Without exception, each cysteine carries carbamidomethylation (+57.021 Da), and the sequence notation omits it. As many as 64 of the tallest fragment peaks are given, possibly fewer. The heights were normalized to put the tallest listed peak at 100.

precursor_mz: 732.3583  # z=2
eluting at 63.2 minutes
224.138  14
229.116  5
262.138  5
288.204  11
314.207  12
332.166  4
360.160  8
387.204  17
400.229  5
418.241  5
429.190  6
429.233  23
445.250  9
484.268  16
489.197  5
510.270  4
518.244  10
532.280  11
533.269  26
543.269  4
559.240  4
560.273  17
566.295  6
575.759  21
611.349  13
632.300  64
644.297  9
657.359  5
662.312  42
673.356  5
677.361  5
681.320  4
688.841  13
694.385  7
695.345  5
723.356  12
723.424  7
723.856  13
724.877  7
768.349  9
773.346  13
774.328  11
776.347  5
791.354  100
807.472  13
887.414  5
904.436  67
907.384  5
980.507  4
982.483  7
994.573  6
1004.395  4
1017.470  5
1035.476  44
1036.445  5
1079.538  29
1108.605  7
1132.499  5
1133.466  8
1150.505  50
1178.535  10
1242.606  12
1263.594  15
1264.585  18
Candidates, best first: {"SLLDMIEEDRDK": "high"}
Formula: C60H102N16O24S | Precursor error: +3.2 ppm | Cleavages seen: 10 of 11 | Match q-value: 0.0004 | Cleavage: one end was not made by the enzyme
Peak assignments:
224.138  14 = n/a
229.116  5 = internal LD
262.138  5 = y2+
288.204  11 = n/a
314.207  12 = b3+
332.166  4 = n/a
360.160  8 = internal LDM
387.204  17 = n/a
400.229  5 = y3-H2O+
418.241  5 = y3+
429.190  6 = n/a
429.233  23 = b4+
445.250  9 = n/a
484.268  16 = n/a
489.197  5 = n/a
510.270  4 = n/a
518.244  10 = y8++
532.280  11 = a5+
533.269  26 = y4+
543.269  4 = n/a
559.240  4 = n/a
560.273  17 = b5+
566.295  6 = n/a
575.759  21 = y9++
611.349  13 = n/a
632.300  64 = y10++
644.297  9 = y5-H2O+
657.359  5 = n/a
662.312  42 = y5+
673.356  5 = b6+
677.361  5 = n/a
681.320  4 = n/a
688.841  13 = y11++
694.385  7 = n/a
695.345  5 = n/a
723.356  12 = precursor-H2O++
723.424  7 = n/a
723.856  13 = precursor-H2O++ iso1
724.877  7 = n/a
768.349  9 = n/a
773.346  13 = y6-H2O+
774.328  11 = y6-NH3+
776.347  5 = n/a
791.354  100 = y6+
807.472  13 = n/a
887.414  5 = y7-NH3+
904.436  67 = y7+
907.384  5 = n/a
980.507  4 = n/a
982.483  7 = n/a
994.573  6 = n/a
1004.395  4 = n/a
1017.470  5 = y8-H2O+
1035.476  44 = y8+
1036.445  5 = n/a
1079.538  29 = n/a
1108.605  7 = n/a
1132.499  5 = y9-H2O+
1133.466  8 = y9-NH3+
1150.505  50 = y9+
1178.535  10 = n/a
1242.606  12 = n/a
1263.594  15 = y10+
1264.585  18 = n/a

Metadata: The biological material was derived from Adineta vaga. Sample details: material: whole animal soluble protein extract. The peptides result from digestion with trypsin. MS used: timsTOF Pro.